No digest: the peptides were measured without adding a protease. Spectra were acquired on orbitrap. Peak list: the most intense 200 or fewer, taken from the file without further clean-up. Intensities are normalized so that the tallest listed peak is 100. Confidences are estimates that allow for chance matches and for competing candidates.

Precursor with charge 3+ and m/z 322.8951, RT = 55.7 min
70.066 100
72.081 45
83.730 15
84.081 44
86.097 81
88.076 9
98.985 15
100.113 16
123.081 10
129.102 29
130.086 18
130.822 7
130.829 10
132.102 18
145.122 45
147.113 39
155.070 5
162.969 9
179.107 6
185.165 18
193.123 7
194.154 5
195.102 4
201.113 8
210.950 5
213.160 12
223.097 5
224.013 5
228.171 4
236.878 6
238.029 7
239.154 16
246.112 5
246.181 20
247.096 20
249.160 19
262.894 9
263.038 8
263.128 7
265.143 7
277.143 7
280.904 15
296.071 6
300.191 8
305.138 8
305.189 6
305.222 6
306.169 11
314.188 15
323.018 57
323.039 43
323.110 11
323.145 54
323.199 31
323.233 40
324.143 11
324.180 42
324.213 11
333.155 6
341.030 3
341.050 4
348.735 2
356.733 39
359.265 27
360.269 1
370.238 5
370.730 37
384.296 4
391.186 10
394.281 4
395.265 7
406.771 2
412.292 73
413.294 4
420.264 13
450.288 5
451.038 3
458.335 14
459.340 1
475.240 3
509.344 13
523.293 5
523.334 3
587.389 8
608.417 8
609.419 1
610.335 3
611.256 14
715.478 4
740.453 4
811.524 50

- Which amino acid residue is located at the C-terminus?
  Residue: lysine (K).

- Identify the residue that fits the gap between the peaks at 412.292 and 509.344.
  The difference is 97.052, which corresponds to proline (P), residue mass 97.053.

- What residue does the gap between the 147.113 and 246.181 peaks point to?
  Gap: 99.068 | Match: valine (V) | Residue mass: 99.068

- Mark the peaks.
  147.11: y1 +K, 246.18: y2 +V, 359.27: y3 +L, 458.34: y4 +V, 412.29: b4, 509.34: b5 +P, 608.42: b6 +V, 129.10: y1-H2O, 130.09: y1-NH3, 228.17: y2-H2O, 394.28: b4-H2O, 395.27: b4-NH3, 384.30: a4, 70.07: Imm-P, 72.08: Imm-V, 84.08: Imm-K-NH3, 86.10: Imm-L/I, 360.27: y3 iso1, 413.29: b4 iso1, 459.34: y4 iso1, 609.42: b6 iso1

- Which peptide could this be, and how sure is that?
  1. KLLGPVLVK: confident

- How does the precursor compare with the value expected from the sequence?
  m/z calculated: 322.8952. Resulting error: -0.3 ppm.

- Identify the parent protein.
  Prefoldin subunit 6 (PFDN6, O15212), residues 58 to 66.

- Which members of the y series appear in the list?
  y1, y2, y3 and y4.